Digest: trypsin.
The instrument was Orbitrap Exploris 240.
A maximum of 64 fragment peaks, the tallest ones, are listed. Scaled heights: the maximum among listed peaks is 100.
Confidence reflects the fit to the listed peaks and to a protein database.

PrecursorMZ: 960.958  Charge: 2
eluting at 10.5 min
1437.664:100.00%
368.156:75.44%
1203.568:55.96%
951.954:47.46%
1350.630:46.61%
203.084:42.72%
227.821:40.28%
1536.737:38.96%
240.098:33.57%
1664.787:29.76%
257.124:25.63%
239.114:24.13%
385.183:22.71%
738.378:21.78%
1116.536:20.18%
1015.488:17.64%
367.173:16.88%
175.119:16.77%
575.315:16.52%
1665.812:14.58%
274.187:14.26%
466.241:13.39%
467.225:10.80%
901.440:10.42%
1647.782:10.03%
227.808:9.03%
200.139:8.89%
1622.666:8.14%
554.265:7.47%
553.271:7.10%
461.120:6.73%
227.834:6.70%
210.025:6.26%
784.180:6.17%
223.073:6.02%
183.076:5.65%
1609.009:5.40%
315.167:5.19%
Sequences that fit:
#1 QQQVSFSTNYYATEVR (99%)
PTMs: none | Molecular formula: C84H125N23O29 | Cleavages seen: 12 of 15 | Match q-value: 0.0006
Annotated peaks:
175.119: y1
239.114: b2-18
240.098: b2-17
257.124: b2
274.187: y2
315.167: QVS internal
367.173: b3-18
368.156: b3-17
385.183: b3
466.241: b4-18
467.225: b4-17
553.271: b5-18
575.315: y5
738.378: y6
901.440: y7
951.954: precursor-18(2+)
1015.488: y8
1116.536: y9
1203.568: y10
1350.630: y11
1437.664: y12
1536.737: y13
1647.782: y14-17
1664.787: y14